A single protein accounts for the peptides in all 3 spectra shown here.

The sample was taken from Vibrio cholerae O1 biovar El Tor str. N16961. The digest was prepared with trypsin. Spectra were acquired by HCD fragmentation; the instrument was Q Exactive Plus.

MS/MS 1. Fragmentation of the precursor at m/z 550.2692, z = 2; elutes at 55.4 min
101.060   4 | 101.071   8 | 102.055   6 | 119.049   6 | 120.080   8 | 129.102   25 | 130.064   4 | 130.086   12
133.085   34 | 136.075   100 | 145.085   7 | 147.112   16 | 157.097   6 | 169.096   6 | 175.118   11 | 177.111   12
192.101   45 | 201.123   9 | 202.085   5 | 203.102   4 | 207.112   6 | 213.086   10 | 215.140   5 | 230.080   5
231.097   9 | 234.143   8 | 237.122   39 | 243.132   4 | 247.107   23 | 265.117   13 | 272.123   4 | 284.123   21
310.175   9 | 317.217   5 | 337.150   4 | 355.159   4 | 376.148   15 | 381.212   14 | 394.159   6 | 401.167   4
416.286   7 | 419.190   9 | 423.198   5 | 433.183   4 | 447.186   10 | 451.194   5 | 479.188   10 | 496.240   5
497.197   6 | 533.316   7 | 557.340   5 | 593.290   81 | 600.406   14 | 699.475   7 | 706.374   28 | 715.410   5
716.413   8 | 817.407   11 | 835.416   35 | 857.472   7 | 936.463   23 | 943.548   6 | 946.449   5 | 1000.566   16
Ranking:
#1 YTELPDAYK (near certain)
Ions assigned: {"Imm-E": 102.055, "y1-18": 129.102, "y1-17": 130.086, "Imm-Y": 136.075, "y1": 147.112, "int. TE-28": 203.102, "int. PD": 213.086, "int. EL-28": 215.140, "int. TE": 231.097, "a2": 237.122, "int. EL": 243.132, "b2-18": 247.107, "b2": 265.117, "int. PDA": 284.123, "y2": 310.175, "b3-18": 376.148, "y3": 381.212, "b3": 394.159, "int. PDAY": 447.186, "y4": 496.240, "y5": 593.290, "y6": 706.374, "y7-18": 817.407, "y7": 835.416, "y8": 936.463}

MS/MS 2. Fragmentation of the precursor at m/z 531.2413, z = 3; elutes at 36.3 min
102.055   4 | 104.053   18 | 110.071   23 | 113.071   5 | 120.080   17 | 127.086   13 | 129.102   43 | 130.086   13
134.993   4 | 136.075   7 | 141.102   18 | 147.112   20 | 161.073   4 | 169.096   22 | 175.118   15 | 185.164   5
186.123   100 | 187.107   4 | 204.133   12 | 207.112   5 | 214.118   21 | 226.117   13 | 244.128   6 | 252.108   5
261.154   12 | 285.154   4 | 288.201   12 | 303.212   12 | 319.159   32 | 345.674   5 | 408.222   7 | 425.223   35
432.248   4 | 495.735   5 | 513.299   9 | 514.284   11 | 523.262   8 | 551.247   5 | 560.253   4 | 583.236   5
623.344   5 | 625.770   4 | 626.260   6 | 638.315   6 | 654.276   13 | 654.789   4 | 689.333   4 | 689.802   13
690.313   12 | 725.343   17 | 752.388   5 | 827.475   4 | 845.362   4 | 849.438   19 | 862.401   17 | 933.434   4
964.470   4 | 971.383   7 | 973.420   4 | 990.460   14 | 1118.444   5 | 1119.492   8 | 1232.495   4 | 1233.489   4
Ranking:
#1 NVAGMEGAHSTEFNK (near certain)
Ions assigned: {"Imm-E": 102.055, "Imm-M": 104.053, "Imm-H": 110.071, "Imm-F": 120.080, "y1-18": 129.102, "y1-17": 130.086, "y1": 147.112, "a2": 186.123, "b2": 214.118, "y2-17": 244.128, "y2": 261.154, "b3": 285.154, "y3": 408.222, "y9^2": 495.735, "y10-18^2": 551.247, "y10^2": 560.253, "y11^2": 625.770, "y5": 638.315, "y13^2": 689.802, "y6": 725.343, "y7": 862.401, "y8": 933.434, "y9": 990.460, "y10": 1119.492}

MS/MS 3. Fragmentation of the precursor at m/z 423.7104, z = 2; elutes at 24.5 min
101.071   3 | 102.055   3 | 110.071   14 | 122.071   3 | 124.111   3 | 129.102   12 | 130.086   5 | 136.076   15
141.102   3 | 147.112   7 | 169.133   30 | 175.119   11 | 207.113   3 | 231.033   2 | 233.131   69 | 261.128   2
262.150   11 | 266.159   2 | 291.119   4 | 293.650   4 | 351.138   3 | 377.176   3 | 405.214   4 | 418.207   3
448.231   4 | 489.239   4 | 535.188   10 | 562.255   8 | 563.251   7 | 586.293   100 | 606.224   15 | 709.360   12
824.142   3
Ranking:
#1 M(ox)IPANER (very likely)
Ions assigned: {"Imm-E": 102.055, "y1": 175.119, "a2": 233.131, "b2": 261.128, "y5^2": 293.650, "y3": 418.207, "y4": 489.239, "y5": 586.293}

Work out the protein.
CTP synthase (pyrG, Q9KPC4).

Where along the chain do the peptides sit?
MIPANER (215-221), YTELPDAYK (298-306), NVAGMEGAHSTEFNK (392-406).

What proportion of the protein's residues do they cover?
They cover 31 of 545 residues (6%).